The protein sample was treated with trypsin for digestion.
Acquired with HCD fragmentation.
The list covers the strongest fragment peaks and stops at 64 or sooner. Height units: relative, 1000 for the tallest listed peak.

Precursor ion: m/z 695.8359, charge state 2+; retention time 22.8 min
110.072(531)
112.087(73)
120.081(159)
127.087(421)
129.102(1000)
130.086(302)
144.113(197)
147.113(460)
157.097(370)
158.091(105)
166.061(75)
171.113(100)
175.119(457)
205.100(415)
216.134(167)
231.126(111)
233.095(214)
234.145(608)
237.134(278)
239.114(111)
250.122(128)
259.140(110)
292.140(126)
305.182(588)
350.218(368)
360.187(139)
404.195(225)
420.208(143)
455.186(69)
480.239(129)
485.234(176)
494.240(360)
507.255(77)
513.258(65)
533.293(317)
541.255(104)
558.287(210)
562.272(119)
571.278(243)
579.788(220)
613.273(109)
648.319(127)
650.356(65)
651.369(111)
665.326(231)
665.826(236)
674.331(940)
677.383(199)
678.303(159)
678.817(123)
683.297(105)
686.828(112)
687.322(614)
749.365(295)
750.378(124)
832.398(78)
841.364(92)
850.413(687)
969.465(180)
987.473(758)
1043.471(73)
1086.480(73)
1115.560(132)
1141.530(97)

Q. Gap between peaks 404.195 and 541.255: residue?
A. Between the peaks lies a gap of 137.060, matching histidine (H), for which the residue mass is 137.059.

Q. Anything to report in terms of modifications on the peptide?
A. Yes. Modification(s): carbamylation on the N-terminus.

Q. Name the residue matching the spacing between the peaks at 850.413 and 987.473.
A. The observed gap, 137.060, agrees with the residue mass of histidine (H), 137.059.

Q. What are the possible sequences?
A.
  [+43.0058]-TMKHTTDLDASK (confidence 0.99)

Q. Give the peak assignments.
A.
129.102  y1-H2O
987.473  y9
850.413  y8
687.322  parent-NH3 2+
234.145  y2
305.182  y3
110.072  immonium H
147.113  y1
494.240  y9 2+
533.293  y5
130.086  y1-NH3
749.365  y7
404.195  b3
558.287  y10 2+
969.465  y9-H2O
485.234  y9-H2O 2+
216.134  y2-H2O
420.208  y4
1115.560  y10
648.319  y6
686.828  parent-H2O 2+
239.114  internal-HT
541.255  b4
832.398  y8-H2O
1086.480  b9
455.186  internal-HTTD
513.258  a4

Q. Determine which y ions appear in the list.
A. y1, y2, y3, y4, y5, y6, y7, y8, y9 and y10.

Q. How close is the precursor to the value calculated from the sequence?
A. theoretical_mz=695.8352; error=+1.0 ppm.

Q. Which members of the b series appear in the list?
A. b3, b4 and b9.